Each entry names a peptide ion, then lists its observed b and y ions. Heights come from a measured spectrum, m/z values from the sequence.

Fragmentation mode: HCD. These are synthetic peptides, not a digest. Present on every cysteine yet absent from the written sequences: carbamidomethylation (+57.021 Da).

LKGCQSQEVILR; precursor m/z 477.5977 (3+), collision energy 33
629.398:999 = y(5)
500.355:937 = y(4)
401.287:879 = y(3)
175.119:521 = y(1)
288.203:449 = y(2)
757.457:199 = y(6)
242.186:142 = b(2)
587.297:114 = b(5)
659.351:111 = y(11)²⁺
674.329:107 = b(6)
844.489:106 = y(7)
931.430:101 = b(8)
337.668:91 = b(6)²⁺
802.388:74 = b(7)
459.238:56 = b(4)
294.152:35 = b(5)²⁺
250.681:34 = y(4)²⁺
201.147:33 = y(3)²⁺
972.547:25 = y(8)
466.219:24 = b(8)²⁺
401.697:22 = b(7)²⁺
1030.499:18 = b(9)

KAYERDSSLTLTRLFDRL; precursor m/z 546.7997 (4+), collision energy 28
686.032:999 = y(17)³⁺
662.353:355 = y(16)³⁺
132.102:72 = y(1)
648.346:62 = b(5)
567.835:56 = y(9)²⁺
711.409:52 = y(12)²⁺
288.203:45 = y(2)
632.999:33 = b(16)³⁺
607.999:31 = y(15)³⁺
564.985:30 = y(14)³⁺
685.032:29 = b(17)³⁺
382.190:24 = b(6)²⁺
667.893:24 = y(11)²⁺
624.377:18 = y(10)²⁺
200.139:18 = b(2)
517.311:17 = y(8)²⁺
576.288:15 = b(10)²⁺
507.939:14 = b(13)³⁺
550.298:13 = y(4)
632.830:13 = b(11)²⁺
492.245:11 = b(4)
425.706:9 = b(7)²⁺

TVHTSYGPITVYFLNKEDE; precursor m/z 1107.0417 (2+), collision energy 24
1006.984:999 = y(17)²⁺
338.182:481 = b(3)
1033.515:416 = b(18)²⁺
439.230:372 = b(4)
1467.737:348 = y(12)
1524.758:325 = y(13)
1057.484:324 = y(8)
976.002:321 = b(17)²⁺
746.347:319 = b(7)
634.268:275 = y(5)
894.420:246 = y(7)
747.352:234 = y(6)
1156.600:221 = b(11)
689.325:220 = b(6)
520.225:196 = y(4)
1319.663:182 = b(12)
956.484:153 = b(9)
1579.816:147 = b(14)
1875.901:146 = y(16)
1466.731:146 = b(13)
1687.821:140 = y(14)
526.262:139 = b(5)
1774.853:135 = y(15)
1257.600:107 = y(10)
911.480:80 = b(16)²⁺
1693.858:70 = b(15)
1056.518:35 = y(18)²⁺

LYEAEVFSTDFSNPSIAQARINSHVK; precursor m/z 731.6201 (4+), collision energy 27
710.905:999 = y(13)²⁺
811.442:364 = y(15)²⁺
767.926:235 = y(14)²⁺
884.976:171 = y(16)²⁺
1036.530:163 = y(19)²⁺
277.155:161 = b(2)
705.345:154 = b(6)
942.490:139 = y(17)²⁺
474.272:118 = y(13)³⁺
147.113:88 = y(1)
993.014:80 = y(18)²⁺
606.277:69 = b(5)
562.320:61 = y(10)²⁺
618.862:55 = y(11)²⁺
662.378:53 = y(12)²⁺
852.414:52 = b(7)
1110.064:44 = y(20)²⁺
816.415:43 = y(22)³⁺
1155.520:40 = b(10)
477.234:38 = b(4)
1159.598:34 = y(21)²⁺
246.181:27 = y(2)

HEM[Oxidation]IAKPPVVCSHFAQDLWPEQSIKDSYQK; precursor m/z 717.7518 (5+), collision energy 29
661.833:999 = y(11)²⁺
655.310:847 = b(17)³⁺
598.265:577 = b(5)
726.360:572 = b(6)
412.210:476 = b(7)²⁺
1322.659:404 = y(11)
693.005:373 = b(18)³⁺
754.873:335 = y(12)²⁺
147.113:332 = y(1)
267.109:324 = b(2)
968.476:314 = y(16)²⁺
968.505:314 = y(8)
921.446:300 = y(23)³⁺
527.228:272 = b(4)
751.866:241 = b(13)²⁺
574.281:238 = b(15)³⁺
768.389:227 = y(6)
525.267:222 = y(4)
640.294:199 = y(5)
1039.003:194 = b(18)²⁺
550.602:180 = b(14)³⁺
982.461:174 = b(17)²⁺
811.415:171 = y(13)²⁺
501.580:168 = b(13)³⁺
953.797:168 = y(24)³⁺
868.928:165 = y(14)²⁺
616.968:163 = b(16)³⁺
548.785:148 = y(9)²⁺
755.031:147 = b(19)³⁺
881.473:144 = y(7)
1132.043:140 = b(19)²⁺
825.400:131 = b(14)²⁺
683.336:126 = b(12)²⁺
932.957:126 = y(15)²⁺
414.144:115 = b(3)
510.271:113 = b(9)²⁺
613.307:100 = y(10)²⁺
787.382:92 = b(20)³⁺
622.307:86 = y(15)³⁺
924.948:79 = b(16)²⁺
275.171:77 = y(2)
484.756:64 = y(8)²⁺
541.279:61 = y(13)³⁺
438.235:55 = y(3)
639.820:46 = b(11)²⁺
441.240:45 = y(7)²⁺

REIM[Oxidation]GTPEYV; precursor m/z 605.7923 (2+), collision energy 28
930.435:999 = b(8)
704.340:677 = b(6)
281.150:346 = y(2)
507.245:223 = y(4)
1093.498:162 = b(9)
118.086:69 = y(1)
546.270:65 = b(4)
352.673:49 = b(6)²⁺
547.253:37 = b(9)²⁺
465.721:36 = b(8)²⁺
603.292:27 = b(5)
399.235:22 = b(3)
401.200:20 = b(7)²⁺
410.192:8 = y(3)
286.151:5 = b(2)

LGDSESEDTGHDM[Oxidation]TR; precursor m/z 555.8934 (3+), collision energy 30
776.794:999 = y(14)²⁺
748.284:381 = y(13)²⁺
582.733:331 = y(10)²⁺
690.770:329 = y(12)²⁺
171.113:182 = b(2)
286.140:108 = b(3)
538.229:94 = y(4)
833.357:74 = y(7)
417.182:72 = y(7)²⁺
732.309:70 = y(6)
948.384:61 = y(8)
423.202:56 = y(3)
1164.459:48 = y(10)
539.217:47 = y(9)²⁺
474.696:37 = y(8)²⁺
175.119:37 = y(1)

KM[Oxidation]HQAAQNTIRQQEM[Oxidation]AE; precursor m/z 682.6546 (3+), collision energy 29
219.098:999 = y(2)
840.915:916 = b(14)²⁺
148.060:729 = y(1)
914.433:653 = b(15)²⁺
776.394:434 = b(13)²⁺
513.743:377 = b(9)²⁺
406.198:322 = b(7)²⁺
366.133:313 = y(3)
463.219:264 = b(8)²⁺
683.329:264 = b(6)
949.952:239 = b(16)²⁺
648.336:227 = b(11)²⁺
712.365:206 = b(12)²⁺
907.394:194 = y(7)
342.168:153 = b(6)²⁺
612.292:139 = b(5)
570.285:138 = b(10)²⁺
306.650:111 = b(5)²⁺
1020.478:98 = y(8)
276.138:87 = b(2)
541.255:86 = b(4)
811.388:79 = b(7)
413.197:77 = b(3)
495.176:51 = y(4)
271.131:51 = b(4)²⁺
1235.568:48 = y(10)
1121.526:47 = y(9)
925.431:27 = b(8)
1026.479:22 = b(9)
1139.563:19 = b(10)
623.234:19 = y(5)
751.293:17 = y(6)
682.317:12 = y(11)²⁺

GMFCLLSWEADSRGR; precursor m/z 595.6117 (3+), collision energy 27
798.883:999 = y(13)²⁺
725.349:920 = y(12)²⁺
645.333:673 = y(11)²⁺
588.791:560 = y(10)²⁺
532.249:350 = y(9)²⁺
189.069:93 = b(2)
488.733:71 = y(8)²⁺
336.138:49 = b(3)
475.274:41 = y(4)
496.168:28 = b(4)
609.252:27 = b(5)
238.140:27 = y(4)²⁺
395.694:23 = y(7)²⁺
722.336:10 = b(6)
790.380:8 = y(7)
331.172:8 = y(6)²⁺
175.119:5 = y(1)

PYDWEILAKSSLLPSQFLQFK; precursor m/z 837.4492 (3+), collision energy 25
994.536:999 = y(8)
497.771:468 = y(8)²⁺
804.356:195 = b(6)
758.906:134 = b(13)²⁺
917.440:130 = b(7)
988.477:126 = b(8)
1125.612:126 = y(19)²⁺
702.364:117 = b(12)²⁺
1107.620:115 = y(9)
261.123:104 = b(2)
1516.805:102 = b(13)
691.272:92 = b(5)
376.150:90 = b(3)
975.059:84 = y(17)²⁺
1207.144:82 = y(20)²⁺
910.538:72 = y(16)²⁺
797.454:62 = y(14)²⁺
853.996:56 = y(15)²⁺
761.935:55 = y(13)²⁺
1068.099:55 = y(18)²⁺
554.313:54 = y(9)²⁺
1403.721:52 = b(12)
645.822:50 = b(11)²⁺
562.230:50 = b(4)
422.240:49 = y(3)
1116.572:42 = b(9)
810.451:38 = y(6)
682.392:29 = y(5)
147.113:25 = y(1)
294.181:21 = y(2)

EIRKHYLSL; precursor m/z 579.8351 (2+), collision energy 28
470.772:999 = b(7)²⁺
514.288:427 = b(8)²⁺
219.134:277 = y(2)
664.389:247 = b(5)
515.314:240 = y(8)²⁺
414.230:198 = b(6)²⁺
527.330:161 = b(4)
827.452:155 = b(6)
940.536:129 = b(7)
243.134:126 = b(2)
632.340:107 = y(5)
132.102:77 = y(1)